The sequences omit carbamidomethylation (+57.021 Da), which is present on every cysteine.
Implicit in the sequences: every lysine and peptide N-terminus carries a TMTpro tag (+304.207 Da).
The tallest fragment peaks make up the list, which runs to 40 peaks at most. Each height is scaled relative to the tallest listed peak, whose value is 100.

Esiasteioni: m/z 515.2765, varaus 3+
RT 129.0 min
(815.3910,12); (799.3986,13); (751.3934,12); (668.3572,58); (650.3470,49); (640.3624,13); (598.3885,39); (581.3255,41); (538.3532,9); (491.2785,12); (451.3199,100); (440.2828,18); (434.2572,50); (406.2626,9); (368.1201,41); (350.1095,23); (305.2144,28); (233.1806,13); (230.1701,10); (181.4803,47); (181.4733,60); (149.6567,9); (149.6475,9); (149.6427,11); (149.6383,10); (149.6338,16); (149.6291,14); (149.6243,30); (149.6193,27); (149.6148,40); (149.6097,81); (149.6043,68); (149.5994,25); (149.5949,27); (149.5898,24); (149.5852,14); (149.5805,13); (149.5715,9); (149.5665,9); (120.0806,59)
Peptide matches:
#1 EFSMM(ox)FK (confidence 80%)
#2 EFSM(ox)MFK (confidence 15%)
Neutral mass: 1542.808 Da
Matched peaks, taking the likeliest candidate: imm. F = 120.0806, tag ion = 305.2144, a1 = 406.2626, b1 = 434.2572, y1 = 451.3199, b2 = 581.3255, y2 = 598.3885, a3 = 640.3624, b3-18 = 650.3470, b3 = 668.3572, b4 = 799.3986

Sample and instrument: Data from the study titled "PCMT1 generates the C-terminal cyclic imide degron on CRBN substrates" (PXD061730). The study covers Homo sapiens and Mus musculus. Sample conditions: run type: fraction series; material: hippocampus; tmt channels: wild type and Crbn knockout mice (4 each); fraction: 4. The proteins were cleaved with trypsin. Fragment spectra were generated by HCD and measured on Orbitrap Eclipse.